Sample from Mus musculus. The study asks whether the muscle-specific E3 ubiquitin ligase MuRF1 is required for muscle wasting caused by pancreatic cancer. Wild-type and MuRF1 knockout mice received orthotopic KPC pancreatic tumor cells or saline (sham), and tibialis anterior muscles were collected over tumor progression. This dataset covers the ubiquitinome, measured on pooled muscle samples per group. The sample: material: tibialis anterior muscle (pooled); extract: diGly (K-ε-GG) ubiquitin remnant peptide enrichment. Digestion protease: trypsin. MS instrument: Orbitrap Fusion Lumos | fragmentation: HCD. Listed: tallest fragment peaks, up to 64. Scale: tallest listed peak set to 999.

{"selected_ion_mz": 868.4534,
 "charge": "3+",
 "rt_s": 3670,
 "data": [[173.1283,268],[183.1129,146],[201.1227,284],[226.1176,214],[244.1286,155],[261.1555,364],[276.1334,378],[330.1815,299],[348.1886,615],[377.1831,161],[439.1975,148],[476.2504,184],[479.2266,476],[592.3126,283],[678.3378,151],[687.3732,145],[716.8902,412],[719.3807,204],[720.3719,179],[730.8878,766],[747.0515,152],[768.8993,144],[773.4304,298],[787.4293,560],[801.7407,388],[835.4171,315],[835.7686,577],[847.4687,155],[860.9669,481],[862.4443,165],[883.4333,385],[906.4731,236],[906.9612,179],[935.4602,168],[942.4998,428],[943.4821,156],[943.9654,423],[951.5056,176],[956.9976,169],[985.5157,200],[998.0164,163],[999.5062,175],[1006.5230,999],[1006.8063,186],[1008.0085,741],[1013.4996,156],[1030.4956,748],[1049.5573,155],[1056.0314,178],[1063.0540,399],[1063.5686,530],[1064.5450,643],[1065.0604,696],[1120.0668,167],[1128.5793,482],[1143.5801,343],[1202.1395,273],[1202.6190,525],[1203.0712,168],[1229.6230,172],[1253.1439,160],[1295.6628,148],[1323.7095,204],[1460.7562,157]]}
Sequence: VTFQLKAERSYHIFYQIMSNK, 99%
Molecular formula: C120H183N31O32S | Precursor mass error: +0.7 ppm | Share of listed intensity explained: 66% | Bond coverage: 14 of 20 | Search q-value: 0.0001 | Observed mass: 2602.338 Da
Peak identities: 261.1555 [y2] | 479.2266 [y4] | 592.3126 [y5] | 720.3719 [y6] | 883.4333 [y7] | 1030.4956 [y8] | 1143.5801 [y9] | 943.9654 [y15 2+] | 1008.0085 [y16 2+] | 1064.5450 [y17 2+] | 1202.1395 [y19 2+] | 201.1227 [b2] | 348.1886 [b3] | 476.2504 [b4] | 1323.7095 [b11] | 1460.7562 [b12] | 730.8878 [b12 2+] | 787.4293 [b13 2+] | 860.9669 [b14 2+] | 942.4998 [b15 2+] | 1006.5230 [b16 2+] | 1063.0540 [b17 2+] | 1128.5793 [b18 2+] | 244.1286 [y2-NH3] | 835.4171 [y13-NH3 2+] | 935.4602 [y15-NH3 2+] | 999.5062 [y16-NH3 2+] | 1056.0314 [y17-NH3 2+] | 183.1129 [b2-H2O] | 330.1815 [b3-H2O] | 998.0164 [b16-NH3 2+] | 1120.0668 [b18-NH3 2+] | 173.1283 [a2] | 862.4443 [p-H2O 3+] | 276.1334 [int(FQ)] | 377.1831 [int(TFQ)] | 439.1975 [int(FYQ)]